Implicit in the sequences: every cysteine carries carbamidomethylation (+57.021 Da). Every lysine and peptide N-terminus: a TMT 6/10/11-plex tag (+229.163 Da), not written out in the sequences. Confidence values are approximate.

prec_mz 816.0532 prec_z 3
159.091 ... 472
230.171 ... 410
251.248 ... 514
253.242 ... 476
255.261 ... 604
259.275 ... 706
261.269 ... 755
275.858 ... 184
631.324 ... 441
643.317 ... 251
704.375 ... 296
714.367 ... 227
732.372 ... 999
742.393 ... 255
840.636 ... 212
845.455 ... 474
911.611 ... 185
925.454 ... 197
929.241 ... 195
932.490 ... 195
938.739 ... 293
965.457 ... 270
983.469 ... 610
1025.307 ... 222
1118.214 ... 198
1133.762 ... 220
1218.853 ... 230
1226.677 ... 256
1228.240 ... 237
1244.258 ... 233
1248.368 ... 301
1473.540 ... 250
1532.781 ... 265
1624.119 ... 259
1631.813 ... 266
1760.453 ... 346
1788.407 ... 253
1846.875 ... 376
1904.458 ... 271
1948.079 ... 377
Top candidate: GSEQTISACWNPGWGTFYR
Assignment confidence: good
Alternatives: -
Modifications: only the fixed ones
Theoretical neutral mass: 2445.1375 Da
Mass error: +0.1 ppm
Share of listed intensity explained: 34%
Bonds covered: 6 of 18
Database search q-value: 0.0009
Ions assigned:
159.091 ... 472 "W immonium"
230.171 ... 410 "whole tag"
251.248 ... 514 "?"
253.242 ... 476 "?"
255.261 ... 604 "?"
259.275 ... 706 "?"
261.269 ... 755 "?"
275.858 ... 184 "?"
631.324 ... 441 "b4"
643.317 ... 251 "y5"
704.375 ... 296 "a5"
714.367 ... 227 "b5-H2O"
732.372 ... 999 "b5"
742.393 ... 255 "?"
840.636 ... 212 "?"
845.455 ... 474 "b6"
911.611 ... 185 "?"
925.454 ... 197 "?"
929.241 ... 195 "?"
932.490 ... 195 "b7"
938.739 ... 293 "?"
965.457 ... 270 "y8-H2O"
983.469 ... 610 "y8"
1025.307 ... 222 "?"
1118.214 ... 198 "?"
1133.762 ... 220 "?"
1218.853 ... 230 "?"
1226.677 ... 256 "?"
1228.240 ... 237 "?"
1244.258 ... 233 "?"
1248.368 ... 301 "?"
1473.540 ... 250 "?"
1532.781 ... 265 "?"
1624.119 ... 259 "?"
1631.813 ... 266 "?"
1760.453 ... 346 "?"
1788.407 ... 253 "?"
1846.875 ... 376 "?"
1904.458 ... 271 "?"
1948.079 ... 377 "?"

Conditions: The sample was sourced from Mytilus galloprovincialis. Experimental condition: run type: fraction series; material: gills; mixed conditions: control, solvent control (acetone) and TDCPP 10 µg/L at 7 and 28 days; extract: high pH reversed-phase peptide fraction; fraction: fraction 7. Cleaved with trypsin. For these measurements the instrument was LTQ Orbitrap Elite.